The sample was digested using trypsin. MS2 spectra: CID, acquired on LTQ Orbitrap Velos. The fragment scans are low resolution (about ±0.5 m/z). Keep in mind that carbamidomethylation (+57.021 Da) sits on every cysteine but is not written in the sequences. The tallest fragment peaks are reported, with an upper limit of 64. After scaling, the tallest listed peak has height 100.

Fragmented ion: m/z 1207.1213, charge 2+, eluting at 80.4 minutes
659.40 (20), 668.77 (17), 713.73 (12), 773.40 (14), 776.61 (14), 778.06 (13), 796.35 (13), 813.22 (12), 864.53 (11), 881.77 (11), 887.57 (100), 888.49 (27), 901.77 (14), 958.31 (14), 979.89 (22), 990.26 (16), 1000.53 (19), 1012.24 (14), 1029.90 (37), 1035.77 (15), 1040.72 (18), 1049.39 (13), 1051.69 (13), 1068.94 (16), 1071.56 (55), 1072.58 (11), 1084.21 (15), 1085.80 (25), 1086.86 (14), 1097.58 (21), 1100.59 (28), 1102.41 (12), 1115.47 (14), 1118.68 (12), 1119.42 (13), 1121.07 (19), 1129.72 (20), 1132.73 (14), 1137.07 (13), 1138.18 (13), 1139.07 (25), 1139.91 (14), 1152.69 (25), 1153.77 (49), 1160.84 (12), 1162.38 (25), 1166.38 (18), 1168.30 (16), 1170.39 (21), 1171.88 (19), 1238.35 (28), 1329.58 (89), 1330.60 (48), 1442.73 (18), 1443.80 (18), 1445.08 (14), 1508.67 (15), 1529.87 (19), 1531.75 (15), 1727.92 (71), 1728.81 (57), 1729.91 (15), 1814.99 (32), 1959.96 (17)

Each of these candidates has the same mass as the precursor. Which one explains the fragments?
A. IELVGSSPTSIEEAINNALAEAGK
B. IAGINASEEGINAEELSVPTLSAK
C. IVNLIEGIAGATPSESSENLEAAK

Chosen: A (IELVGSSPTSIEEAINNALAEAGK). Compare the matched b and y ions: 15 for A, 3 for B and 3 for C.

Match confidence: firm, 99%
Peaks accounted for: y7 (659.40), y8 (773.40), y17^2 (864.53), y9 (887.57), y9 13C (888.49), y10 (1000.53), y21^2 (1029.90), y11 (1071.56), y11 13C (1072.58), y13 (1329.58), y13 13C (1330.60), y14 (1442.73), y14 13C (1443.80), y15 (1529.87), y17 (1727.92), y17 13C (1728.81), y18 (1814.99)